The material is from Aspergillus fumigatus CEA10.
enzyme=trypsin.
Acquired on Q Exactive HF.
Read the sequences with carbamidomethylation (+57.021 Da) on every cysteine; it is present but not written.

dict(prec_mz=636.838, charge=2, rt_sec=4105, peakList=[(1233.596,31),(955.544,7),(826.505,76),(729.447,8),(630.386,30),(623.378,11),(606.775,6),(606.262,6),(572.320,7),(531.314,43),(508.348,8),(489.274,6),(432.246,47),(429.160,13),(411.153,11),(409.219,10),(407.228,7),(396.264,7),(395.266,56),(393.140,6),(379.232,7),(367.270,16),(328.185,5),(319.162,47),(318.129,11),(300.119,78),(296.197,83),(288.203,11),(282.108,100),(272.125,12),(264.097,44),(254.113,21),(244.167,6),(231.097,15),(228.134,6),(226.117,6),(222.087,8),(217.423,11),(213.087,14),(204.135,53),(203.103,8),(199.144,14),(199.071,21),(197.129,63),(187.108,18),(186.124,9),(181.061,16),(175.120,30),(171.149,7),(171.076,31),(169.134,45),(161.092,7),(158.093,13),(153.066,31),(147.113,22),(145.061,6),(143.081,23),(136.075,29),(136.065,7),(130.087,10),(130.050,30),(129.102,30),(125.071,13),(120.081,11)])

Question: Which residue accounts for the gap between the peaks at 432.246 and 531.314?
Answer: The step is 99.068; valine (V) has residue mass 99.068 and matches it.

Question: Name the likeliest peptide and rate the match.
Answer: [+42.0106]-SSTEPVVVIDGK (firm, 99%)

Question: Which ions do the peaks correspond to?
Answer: y1 (147.113), y2 (204.135), y3 (319.162), y4 (432.246), y5 (531.314), y6 (630.386), y7 (729.447), y8 (826.505), y9 (955.544), y11++ (572.320), b1 (130.050), b3 (318.129), y1-H2O (129.102), y1-NH3 (130.087), y2-H2O (186.124), y2-NH3 (187.108), b2-H2O (199.071), b3-H2O (300.119), b4-H2O (429.160), int PVV (296.197), int VID (328.185), int PVVV (395.266), int PVVVI (508.348), int PVVVID (623.378)

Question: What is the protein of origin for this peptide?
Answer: 60S ribosomal protein L16 (CRP46, A0A9P8NCC0), residues 2 to 13.

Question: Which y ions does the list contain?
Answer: y1, y2, y3, y4, y5, y6, y7, y8, y9 and y11.